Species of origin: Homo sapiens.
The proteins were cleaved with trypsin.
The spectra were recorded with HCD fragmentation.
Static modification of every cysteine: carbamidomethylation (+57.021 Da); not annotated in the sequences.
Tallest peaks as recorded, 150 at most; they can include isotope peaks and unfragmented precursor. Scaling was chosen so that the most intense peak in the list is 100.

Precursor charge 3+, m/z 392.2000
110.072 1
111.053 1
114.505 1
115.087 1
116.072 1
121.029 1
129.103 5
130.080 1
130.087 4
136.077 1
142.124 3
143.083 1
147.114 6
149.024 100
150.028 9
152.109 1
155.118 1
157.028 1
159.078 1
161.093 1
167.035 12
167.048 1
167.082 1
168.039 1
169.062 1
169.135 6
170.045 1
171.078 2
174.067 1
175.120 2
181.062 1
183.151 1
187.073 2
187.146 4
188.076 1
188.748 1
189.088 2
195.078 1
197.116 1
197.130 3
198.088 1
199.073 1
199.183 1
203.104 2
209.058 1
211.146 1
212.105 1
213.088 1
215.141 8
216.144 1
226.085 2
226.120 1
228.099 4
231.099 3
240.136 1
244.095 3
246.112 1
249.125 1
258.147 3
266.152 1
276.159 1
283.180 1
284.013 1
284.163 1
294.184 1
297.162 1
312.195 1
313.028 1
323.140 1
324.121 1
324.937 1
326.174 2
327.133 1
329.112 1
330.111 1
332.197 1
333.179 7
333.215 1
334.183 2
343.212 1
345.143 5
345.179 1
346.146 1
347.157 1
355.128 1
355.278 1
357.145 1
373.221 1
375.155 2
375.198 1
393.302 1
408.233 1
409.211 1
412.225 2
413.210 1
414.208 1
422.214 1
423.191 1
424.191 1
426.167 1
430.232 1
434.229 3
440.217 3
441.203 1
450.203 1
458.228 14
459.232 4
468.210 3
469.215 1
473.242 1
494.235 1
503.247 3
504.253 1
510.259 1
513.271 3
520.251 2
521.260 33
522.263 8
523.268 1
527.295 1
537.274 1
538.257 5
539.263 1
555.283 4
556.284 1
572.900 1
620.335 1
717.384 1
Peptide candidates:
1) ITENPVSTGEK (high, 90%)
Calculated mass: 1173.5877 Da
Matched intensity: 42%
Cleavages seen: 8 of 10
Observed mass: 1173.578 Da
Order not fixed by the main ion series: I1-T2, E3-N4
Fragment annotation:
521.260 → y5
458.228 → b4
522.263 → y5 13C
215.141 → b2
333.179 → y3
147.114 → y1
129.103 → y1-18
345.143 → TEN internal
538.257 → b5-17
130.087 → y1-17
228.099 → STG-18 internal
459.232 → b4 13C
187.146 → a2
555.283 → b5
434.229 → y4
440.217 → b4-18
503.247 → y5-18
258.147 → y2-18
197.130 → b2-18
375.155 → STGE internal
326.174 → b3-18
334.183 → y3 13C
523.268 → y5 13C2
620.335 → y6
556.284 → b5 13C
276.159 → y2
539.263 → b5-17 13C
346.146 → TEN internal 13C
430.232 → a4
537.274 → b5-18
441.203 → b4-17
216.144 → b2 13C
327.133 → TEN-18 internal
717.384 → y7
284.163 → PVS internal
504.253 → y5-18 13C
246.112 → STG internal
345.179 → VSTG internal
266.152 → PVS-18 internal